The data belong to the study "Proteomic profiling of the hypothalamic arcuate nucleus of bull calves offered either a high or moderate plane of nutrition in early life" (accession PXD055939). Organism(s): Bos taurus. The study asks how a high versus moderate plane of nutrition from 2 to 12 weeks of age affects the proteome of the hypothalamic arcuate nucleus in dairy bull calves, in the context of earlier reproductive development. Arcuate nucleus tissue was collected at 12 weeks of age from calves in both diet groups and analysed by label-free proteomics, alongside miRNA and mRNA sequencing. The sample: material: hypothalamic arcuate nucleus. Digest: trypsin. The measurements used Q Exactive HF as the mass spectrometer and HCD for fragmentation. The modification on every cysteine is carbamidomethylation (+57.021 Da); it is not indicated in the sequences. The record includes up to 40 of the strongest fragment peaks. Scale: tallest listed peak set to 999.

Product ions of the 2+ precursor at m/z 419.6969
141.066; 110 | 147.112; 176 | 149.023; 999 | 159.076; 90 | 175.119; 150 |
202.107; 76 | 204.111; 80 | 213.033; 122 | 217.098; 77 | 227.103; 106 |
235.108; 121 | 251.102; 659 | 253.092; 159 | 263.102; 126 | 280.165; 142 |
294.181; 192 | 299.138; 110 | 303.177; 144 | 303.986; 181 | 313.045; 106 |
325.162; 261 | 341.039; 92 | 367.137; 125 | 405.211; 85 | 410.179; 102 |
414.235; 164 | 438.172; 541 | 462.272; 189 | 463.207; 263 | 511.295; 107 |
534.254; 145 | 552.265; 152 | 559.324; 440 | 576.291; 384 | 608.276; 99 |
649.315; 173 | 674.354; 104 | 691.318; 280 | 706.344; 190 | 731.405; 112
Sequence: FDLCGAR
Est. probability: 99%
Competing matches: -
Modifications: only the fixed ones
Elemental formula: C35H55N11O11S
Monoisotopic mass: 837.3803 Da
Intensity explained: 18%
Cleavages seen: 5 of 6
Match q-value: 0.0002
Protein match: Kelch repeat and BTB domain containing 11 (KBTBD11, E1BF13)
Protein positions: 518-524
Taxon: Bos taurus
Stretches of unproven order: G5-A6
Annotation:
  175.12 y1
  235.11 a2
  263.10 b2
  303.18 y3
  463.21 y4
  576.29 y5
  691.32 y6
Probable second peptide in the scan: DHGGALGPEEFK [z=3] - y1 147.11, b2 253.09, y2 294.18, b4 367.14, b5 438.17, y4 552.27, b7 608.28, y5 649.32